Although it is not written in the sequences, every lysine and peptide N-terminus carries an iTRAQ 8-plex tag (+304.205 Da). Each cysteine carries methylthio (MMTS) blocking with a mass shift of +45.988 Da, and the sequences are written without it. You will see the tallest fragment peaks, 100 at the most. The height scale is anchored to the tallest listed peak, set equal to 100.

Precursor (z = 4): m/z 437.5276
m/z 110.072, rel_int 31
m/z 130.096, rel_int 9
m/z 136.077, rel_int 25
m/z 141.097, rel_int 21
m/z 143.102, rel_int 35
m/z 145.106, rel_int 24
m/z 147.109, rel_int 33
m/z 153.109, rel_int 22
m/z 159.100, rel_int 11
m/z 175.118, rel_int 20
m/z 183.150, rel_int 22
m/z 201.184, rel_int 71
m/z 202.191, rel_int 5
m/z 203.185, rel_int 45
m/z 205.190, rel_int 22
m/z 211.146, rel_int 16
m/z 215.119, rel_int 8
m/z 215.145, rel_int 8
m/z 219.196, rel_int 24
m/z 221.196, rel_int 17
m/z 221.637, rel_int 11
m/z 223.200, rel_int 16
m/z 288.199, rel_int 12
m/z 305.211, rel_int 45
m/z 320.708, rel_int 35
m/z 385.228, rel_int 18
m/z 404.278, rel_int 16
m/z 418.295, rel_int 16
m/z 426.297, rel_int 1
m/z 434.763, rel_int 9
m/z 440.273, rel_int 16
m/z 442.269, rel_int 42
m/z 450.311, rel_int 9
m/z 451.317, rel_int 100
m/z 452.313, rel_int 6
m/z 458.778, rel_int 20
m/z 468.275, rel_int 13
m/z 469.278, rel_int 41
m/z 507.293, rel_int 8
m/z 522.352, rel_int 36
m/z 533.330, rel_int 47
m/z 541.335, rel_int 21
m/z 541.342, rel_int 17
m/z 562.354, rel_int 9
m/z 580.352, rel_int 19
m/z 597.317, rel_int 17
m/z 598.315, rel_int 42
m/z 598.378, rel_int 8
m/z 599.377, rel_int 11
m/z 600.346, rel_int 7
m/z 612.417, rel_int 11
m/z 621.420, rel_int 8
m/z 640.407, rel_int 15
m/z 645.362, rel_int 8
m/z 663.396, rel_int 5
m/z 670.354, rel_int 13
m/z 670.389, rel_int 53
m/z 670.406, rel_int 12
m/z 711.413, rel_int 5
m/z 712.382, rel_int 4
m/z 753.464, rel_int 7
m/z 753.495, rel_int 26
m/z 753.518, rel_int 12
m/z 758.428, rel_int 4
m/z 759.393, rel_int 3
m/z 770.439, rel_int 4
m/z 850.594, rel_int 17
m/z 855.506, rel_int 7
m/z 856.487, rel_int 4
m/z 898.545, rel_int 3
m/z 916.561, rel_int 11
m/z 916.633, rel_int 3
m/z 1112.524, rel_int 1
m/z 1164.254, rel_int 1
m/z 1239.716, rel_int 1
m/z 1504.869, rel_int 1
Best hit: HVVLYPLVAK
Estimated confidence: fairly confident
Modifications: only the fixed ones
Formula: C70[13C]14H139N19[15N]2O18
Monoisotopic mass: 1746.1017 Da
Precursor mass error: -11.7 ppm
Share of listed intensity explained: 32%
Backbone bonds with an ion: 8 of 9
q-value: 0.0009
Protein: AH receptor-interacting protein (AIP, O00170)
Position in protein: 94-103
Ions assigned: {"y1+": 451.317, "y2+": 522.352, "y3+": 621.420, "b1+": 442.269, "b1++": 221.637, "b2+": 541.342, "b3+": 640.407, "b3++": 320.708, "b4+": 753.495, "b5+": 916.561, "b5++": 458.778, "b5-H2O+": 898.545, "a3+": 612.417, "immonium H": 110.072, "immonium Y": 136.077, "tag ion": 305.211}

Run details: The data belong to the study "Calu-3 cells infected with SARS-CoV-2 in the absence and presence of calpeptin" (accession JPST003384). The sample under study is from Homo sapiens. Recorded for this sample: strain: Calu-3; material: cells. Proteins were proteolysed with trypsin. The mass spectrometer used for acquisition was TripleTOF 5600.